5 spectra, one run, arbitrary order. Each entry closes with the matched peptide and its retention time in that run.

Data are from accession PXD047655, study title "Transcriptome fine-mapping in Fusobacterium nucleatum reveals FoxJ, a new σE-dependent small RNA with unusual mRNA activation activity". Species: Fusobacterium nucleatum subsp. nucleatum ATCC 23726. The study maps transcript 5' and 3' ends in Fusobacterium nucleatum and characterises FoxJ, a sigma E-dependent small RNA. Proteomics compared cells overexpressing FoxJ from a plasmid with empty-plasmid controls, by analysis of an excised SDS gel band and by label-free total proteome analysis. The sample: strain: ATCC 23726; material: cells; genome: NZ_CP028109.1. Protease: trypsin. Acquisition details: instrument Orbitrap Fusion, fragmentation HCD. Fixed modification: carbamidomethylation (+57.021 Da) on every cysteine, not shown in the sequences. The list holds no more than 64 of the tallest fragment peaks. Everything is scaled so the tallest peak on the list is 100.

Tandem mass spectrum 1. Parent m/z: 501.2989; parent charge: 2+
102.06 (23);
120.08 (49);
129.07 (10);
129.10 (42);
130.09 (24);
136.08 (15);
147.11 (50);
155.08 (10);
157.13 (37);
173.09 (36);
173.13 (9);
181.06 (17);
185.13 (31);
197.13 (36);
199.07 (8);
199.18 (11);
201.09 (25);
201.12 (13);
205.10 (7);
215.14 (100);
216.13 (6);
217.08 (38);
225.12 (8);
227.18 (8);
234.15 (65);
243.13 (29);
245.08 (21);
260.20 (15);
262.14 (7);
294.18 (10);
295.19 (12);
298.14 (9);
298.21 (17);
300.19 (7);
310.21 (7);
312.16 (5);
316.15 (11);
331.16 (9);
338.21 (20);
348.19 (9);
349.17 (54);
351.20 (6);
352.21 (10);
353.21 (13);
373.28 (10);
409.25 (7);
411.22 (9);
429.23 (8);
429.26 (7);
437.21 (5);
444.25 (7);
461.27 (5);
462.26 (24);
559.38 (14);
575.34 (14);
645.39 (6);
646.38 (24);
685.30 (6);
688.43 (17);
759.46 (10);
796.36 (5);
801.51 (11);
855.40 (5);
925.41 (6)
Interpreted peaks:
- 147.11: y1 +K
- 260.20: y2 +L
- 373.28: y3 +L
- 559.38: y5 +SV
- 688.43: y6 +E
- 801.51: y7 +I
- 201.09: b2 +AE
- 129.10: y1-H2O
- 130.09: y1-NH3
- 173.09: a2
- 102.06: E immonium
Top candidate: AEIESVLLK
ID confidence: very strong, 99%
Other possibilities: none close
Elution time: 78.1 minutes

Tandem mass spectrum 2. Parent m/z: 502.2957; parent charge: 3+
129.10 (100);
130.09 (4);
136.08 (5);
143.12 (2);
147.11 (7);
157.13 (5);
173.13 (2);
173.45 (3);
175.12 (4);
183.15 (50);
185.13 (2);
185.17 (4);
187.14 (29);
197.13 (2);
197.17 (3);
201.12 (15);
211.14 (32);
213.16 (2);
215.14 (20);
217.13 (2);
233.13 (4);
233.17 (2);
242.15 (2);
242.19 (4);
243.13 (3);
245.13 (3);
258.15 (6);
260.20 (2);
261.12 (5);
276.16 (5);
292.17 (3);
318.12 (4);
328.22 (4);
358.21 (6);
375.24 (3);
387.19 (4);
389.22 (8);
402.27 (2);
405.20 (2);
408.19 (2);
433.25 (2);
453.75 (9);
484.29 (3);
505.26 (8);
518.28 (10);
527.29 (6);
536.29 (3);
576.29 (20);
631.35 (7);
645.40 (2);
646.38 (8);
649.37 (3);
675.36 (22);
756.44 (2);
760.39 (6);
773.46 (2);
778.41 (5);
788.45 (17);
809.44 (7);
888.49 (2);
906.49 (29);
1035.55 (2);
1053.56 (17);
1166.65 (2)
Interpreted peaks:
- 147.11: y1 +K
- 276.16: y2 +E
- 405.20: y3 +E
- 518.28: y4 +L
- 646.38: y5 +K
- 809.44: y6 +Y
- 906.49: y7 +P
- 453.75: y7²⁺
- 1053.56: y8 +F
- 527.29: y8²⁺
- 1166.65: y9 +I
- 242.19: b2 +LK
- 129.10: y1-H2O
- 130.09: y1-NH3
- 258.15: y2-H2O
- 387.19: y3-H2O
- 888.49: y7-H2O
- 1035.55: y8-H2O
- 358.21: internal-PIF
- 389.22: internal-PYK
- 408.19: internal-FPY
- 536.29: internal-FPYK
- 631.35: internal-PYKLE
- 760.39: internal-PYKLEE
- 136.08: Y immonium
Top candidate: LKPIFPYKLEEK
ID confidence: very strong, 99%
Other possibilities: none close
Likely co-fragmented peptide: TLIVAGLCR (2+), giving y1 175.12, b2 215.14, b3 328.22, y4 505.26, y5 576.29, y6 675.36, y7 788.45
Elution time: 74.9 minutes

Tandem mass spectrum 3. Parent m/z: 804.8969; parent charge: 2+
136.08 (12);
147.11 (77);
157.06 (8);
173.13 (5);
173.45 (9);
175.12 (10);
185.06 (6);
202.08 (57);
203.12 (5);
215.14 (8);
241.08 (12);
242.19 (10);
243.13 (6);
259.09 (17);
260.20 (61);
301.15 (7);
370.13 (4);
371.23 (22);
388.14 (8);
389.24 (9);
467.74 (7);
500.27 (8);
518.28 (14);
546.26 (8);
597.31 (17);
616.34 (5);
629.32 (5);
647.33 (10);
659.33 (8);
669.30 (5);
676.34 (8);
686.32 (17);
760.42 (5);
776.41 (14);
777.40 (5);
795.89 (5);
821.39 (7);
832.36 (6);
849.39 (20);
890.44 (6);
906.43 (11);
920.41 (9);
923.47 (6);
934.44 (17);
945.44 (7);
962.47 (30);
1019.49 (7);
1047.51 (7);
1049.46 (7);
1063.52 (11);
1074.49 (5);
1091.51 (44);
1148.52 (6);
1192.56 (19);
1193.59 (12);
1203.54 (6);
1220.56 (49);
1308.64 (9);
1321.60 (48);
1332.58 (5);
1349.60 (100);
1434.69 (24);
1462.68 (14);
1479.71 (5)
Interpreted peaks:
- 147.11: y1 +K
- 260.20: y2 +L
- 389.24: y3 +E
- 518.28: y4 +E
- 647.33: y5 +E
- 760.42: y6 +I
- 923.47: y7 +Y
- 597.31: y9²⁺ +NR
- 1308.64: y10 +D
- 202.08: b2 +SN
- 301.15: b3 +V
- 686.32: b6 +DNR
- 849.39: b7 +Y
- 962.47: b8 +I
- 1091.51: b9 +E
- 546.26: b9²⁺
- 1220.56: b10 +E
- 1349.60: b11 +E
- 1462.68: b12 +L
- 242.19: y2-H2O
- 371.23: y3-H2O
- 500.27: y4-H2O
- 629.32: y5-H2O
- 185.06: b2-NH3
- 669.30: b6-NH3
- 832.36: b7-NH3
- 945.44: b8-NH3
- 1074.49: b9-NH3
- 1203.54: b10-NH3
- 1332.58: b11-NH3
- 821.39: a7
- 1063.52: a9
- 1192.56: a10
- 1321.60: a11
- 1434.69: a12
- 795.89: parent-H2O²⁺
- 215.14: internal-IE-CO
- 241.08: internal-EE-H2O
- 243.13: internal-IE
- 259.09: internal-EE
- 370.13: internal-EEE-H2O
- 388.14: internal-EEE
- 136.08: Y immonium
Top candidate: SNVDNRYIEEELK
ID confidence: very strong, 99%
Other possibilities: none close
Elution time: 66.1 minutes

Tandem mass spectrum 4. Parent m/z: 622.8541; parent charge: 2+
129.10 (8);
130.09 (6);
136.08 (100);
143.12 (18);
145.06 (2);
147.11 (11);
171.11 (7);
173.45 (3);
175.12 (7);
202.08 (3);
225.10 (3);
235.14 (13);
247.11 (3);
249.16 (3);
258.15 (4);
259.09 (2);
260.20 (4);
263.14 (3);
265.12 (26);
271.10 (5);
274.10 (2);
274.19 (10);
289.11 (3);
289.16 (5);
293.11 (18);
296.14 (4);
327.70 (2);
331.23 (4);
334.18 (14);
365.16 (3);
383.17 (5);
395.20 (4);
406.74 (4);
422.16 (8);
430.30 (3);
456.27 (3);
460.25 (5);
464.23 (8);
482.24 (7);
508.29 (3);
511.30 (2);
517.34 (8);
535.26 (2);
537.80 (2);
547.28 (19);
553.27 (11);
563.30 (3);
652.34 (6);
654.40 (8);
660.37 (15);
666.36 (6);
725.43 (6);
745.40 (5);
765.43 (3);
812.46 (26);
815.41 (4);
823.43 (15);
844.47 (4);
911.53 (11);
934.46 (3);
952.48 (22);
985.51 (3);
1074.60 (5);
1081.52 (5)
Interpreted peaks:
- 147.11: y1 +K
- 260.20: y2 +L
- 331.23: y3 +A
- 430.30: y4 +V
- 517.34: y5 +S
- 654.40: y6 +H
- 327.70: y6²⁺
- 725.43: y7 +A
- 812.46: y8 +S
- 406.74: y8²⁺
- 911.53: y9 +V
- 456.27: y9²⁺
- 1074.60: y10 +Y
- 537.80: y10²⁺
- 171.11: b2 +GL
- 334.18: b3 +Y
- 815.41: b8
- 985.51: b10 +VA
- 129.10: y1-H2O
- 130.09: y1-NH3
- 143.12: a2
- 225.10: internal-HS
- 235.14: internal-YV-CO
- 258.15: internal-VSA
- 263.14: internal-YV
- 296.14: internal-SAH
- 383.17: internal-SAHS
- 395.20: internal-VSAH
- 136.08: Y immonium
Top candidate: GLYVSAHSVALK
ID confidence: very strong, 99%
Other possibilities: none close
Likely co-fragmented peptide: YEEYLSGEVR (2+), giving y1 175.12, y2 274.19, b2 293.11, b3 422.16, y4 460.25, y5 547.28, y6 660.37, y7 823.43, y8 952.48, y9 1081.52
Elution time: 64.1 minutes

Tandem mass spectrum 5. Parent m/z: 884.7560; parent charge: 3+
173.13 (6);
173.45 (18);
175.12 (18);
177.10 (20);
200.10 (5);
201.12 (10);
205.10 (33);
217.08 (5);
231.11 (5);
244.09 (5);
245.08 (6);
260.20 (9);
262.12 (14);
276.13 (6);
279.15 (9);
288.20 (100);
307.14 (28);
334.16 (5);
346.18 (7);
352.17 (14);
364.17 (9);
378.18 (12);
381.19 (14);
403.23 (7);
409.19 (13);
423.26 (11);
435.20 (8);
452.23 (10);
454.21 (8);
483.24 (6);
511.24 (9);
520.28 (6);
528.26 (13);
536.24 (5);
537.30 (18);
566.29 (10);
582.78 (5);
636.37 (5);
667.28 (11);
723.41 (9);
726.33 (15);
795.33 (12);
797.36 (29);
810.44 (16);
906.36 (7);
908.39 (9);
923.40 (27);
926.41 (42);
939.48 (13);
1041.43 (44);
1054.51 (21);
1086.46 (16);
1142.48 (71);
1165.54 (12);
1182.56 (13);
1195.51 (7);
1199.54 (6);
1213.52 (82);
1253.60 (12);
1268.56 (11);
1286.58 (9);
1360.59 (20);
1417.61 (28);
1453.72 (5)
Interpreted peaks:
- 260.20: y2 +LK
- 423.26: y3 +Y
- 537.30: y4 +N
- 636.37: y5 +V
- 723.41: y6 +S
- 810.44: y7 +S
- 939.48: y8 +E
- 1054.51: y9 +D
- 1182.56: y10 +Q
- 1253.60: y11 +A
- 1453.72: y13 +SL
- 536.24: b4
- 667.28: b5 +M
- 795.33: b6 +Q
- 923.40: b7 +Q
- 1086.46: b8 +Y
- 1199.54: b9 +L
- 1286.58: b10 +S
- 520.28: y4-NH3
- 1165.54: y10-NH3
- 582.78: y10-H2O²⁺
- 906.36: b7-NH3
- 1268.56: b10-H2O
Top candidate: KYDEMQQYLSLAQDESSVNYLK
ID confidence: very strong, 99%
Other possibilities: none close
Likely co-fragmented peptide: FGFGFATDEACYDIR (2+), giving y1 175.12, b2 205.10, y2 288.20, b3 352.17, y3 403.23, b4 409.19, y4 566.29, y5 726.33, y6 797.36, y7 926.41, y8 1041.43, y9 1142.48, y10 1213.52, y11 1360.59, y12 1417.61
Elution time: 102.7 minutes